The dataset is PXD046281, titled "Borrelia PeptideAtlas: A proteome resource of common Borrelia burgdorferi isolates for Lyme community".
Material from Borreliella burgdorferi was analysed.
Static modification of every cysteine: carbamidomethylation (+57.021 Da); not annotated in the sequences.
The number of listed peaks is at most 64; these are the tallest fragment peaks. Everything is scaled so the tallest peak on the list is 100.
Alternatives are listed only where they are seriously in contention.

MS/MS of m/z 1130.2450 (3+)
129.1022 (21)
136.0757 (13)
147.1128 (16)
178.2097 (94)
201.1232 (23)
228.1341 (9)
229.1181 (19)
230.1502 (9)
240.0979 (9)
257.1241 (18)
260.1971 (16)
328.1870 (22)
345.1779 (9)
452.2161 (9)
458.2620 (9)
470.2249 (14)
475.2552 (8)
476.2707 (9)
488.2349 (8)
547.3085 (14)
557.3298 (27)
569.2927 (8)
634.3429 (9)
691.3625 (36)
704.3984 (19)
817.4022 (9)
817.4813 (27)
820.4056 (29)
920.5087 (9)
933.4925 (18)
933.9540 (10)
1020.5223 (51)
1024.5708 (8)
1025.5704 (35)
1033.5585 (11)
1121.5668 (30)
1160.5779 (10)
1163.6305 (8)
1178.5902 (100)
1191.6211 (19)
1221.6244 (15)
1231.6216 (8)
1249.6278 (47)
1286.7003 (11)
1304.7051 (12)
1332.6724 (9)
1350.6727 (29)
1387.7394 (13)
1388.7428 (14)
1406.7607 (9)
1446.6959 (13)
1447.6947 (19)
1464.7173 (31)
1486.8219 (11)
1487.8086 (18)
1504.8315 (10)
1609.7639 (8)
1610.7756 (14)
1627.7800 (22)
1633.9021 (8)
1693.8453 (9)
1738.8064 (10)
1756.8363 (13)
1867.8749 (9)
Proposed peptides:
1. TKDLVFLTDGTITVQQYNTAGTSLEGSASEIK isolated at M+1: 90%
Mods: none; Elemental formula: C147H239N37O54; Calculated mass: 3386.7093 Da; Measured neutral mass: 3387.713 Da (M+1 peak); Stretches of unproven order: T1-K2, T8-D9, G10-T11, T13-V14, S29-E30
Fragment matches: {"y12": 1178.5902, "y10": 1020.5223, "y13": 1249.6278, "y7": 691.3625, "y15": 1464.7173, "y11": 1121.5668, "y8": 820.4056, "y14": 1350.6727, "b7": 817.4813, "b5": 557.3298, "internal TV": 201.1232, "y16": 1627.7800, "internal DLV": 328.1870, "y1-H2O": 129.1022, "y15-NH3": 1447.6947, "b11": 1191.6211, "b6": 704.3984, "internal DL": 229.1181, "y9": 933.4925, "internal QQ": 257.1241, "b14-NH3": 1487.8086, "y1": 147.1128, "y2": 260.1971, "y16-H2O iso1": 1610.7756, "y5": 547.3085, "b13-NH3": 1388.7428, "b13-H2O": 1387.7394, "imm Y": 136.0757, "y15-H2O": 1446.6959, "b12": 1304.7051, "b14-H2O": 1486.8219, "b9": 1033.5585, "b12-H2O": 1286.7003, "y17-NH3": 1738.8064, "y12-H2O": 1160.5779, "b14": 1504.8315, "y4": 476.2707, "b2": 230.1502, "b4": 458.2620, "b3": 345.1779, "y6": 634.3429, "internal VQ": 228.1341, "y14-H2O": 1332.6724, "a11": 1163.6305, "y13-H2O": 1231.6216, "y16-H2O": 1609.7639, "internal DLVF": 475.2552}